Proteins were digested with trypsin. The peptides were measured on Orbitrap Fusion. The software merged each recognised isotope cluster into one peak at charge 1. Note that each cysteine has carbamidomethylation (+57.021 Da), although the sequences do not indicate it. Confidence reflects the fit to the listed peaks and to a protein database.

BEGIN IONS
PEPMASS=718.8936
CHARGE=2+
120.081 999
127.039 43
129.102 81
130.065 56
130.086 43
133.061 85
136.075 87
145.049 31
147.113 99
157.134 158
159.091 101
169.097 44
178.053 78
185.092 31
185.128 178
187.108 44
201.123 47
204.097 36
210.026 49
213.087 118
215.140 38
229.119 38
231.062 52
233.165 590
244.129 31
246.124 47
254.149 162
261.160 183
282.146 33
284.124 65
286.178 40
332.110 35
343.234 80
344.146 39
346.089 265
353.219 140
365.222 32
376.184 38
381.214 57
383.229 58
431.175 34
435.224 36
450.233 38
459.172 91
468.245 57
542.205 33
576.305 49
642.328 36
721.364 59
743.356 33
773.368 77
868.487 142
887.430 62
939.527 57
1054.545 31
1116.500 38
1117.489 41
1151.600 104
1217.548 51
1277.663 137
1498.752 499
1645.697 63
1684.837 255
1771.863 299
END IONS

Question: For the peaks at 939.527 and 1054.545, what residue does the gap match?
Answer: Here the gap is 115.018, a match for aspartate (D) with its residue mass of 115.027.

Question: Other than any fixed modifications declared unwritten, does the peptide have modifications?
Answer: Modifications to report: none.

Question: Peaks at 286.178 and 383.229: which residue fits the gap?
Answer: Gap: 97.051 | Match: proline (P) | Residue mass: 97.053

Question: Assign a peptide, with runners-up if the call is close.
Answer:
- ALTPDAPLWEPVK, 99%

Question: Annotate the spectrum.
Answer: 185.128 is b2; 157.134 is a2; 868.487 is y7; 1151.600 is y10; 159.091 is Imm-W; 147.113 is y1; 129.102 is y1-H2O; 343.234 is y3; 383.229 is b4; 939.527 is y8; 576.305 is y10^2; 130.086 is y1-NH3; 286.178 is b3; 365.222 is b4-H2O; 1054.545 is y9

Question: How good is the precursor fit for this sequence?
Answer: Using the theoretical m/z of 718.8928, one obtains an error of +1.1 ppm.

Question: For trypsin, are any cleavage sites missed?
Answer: No, none.

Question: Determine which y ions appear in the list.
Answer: y1, y3, y7, y8, y9 and y10.

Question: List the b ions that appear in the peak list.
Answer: b2, b3 and b4.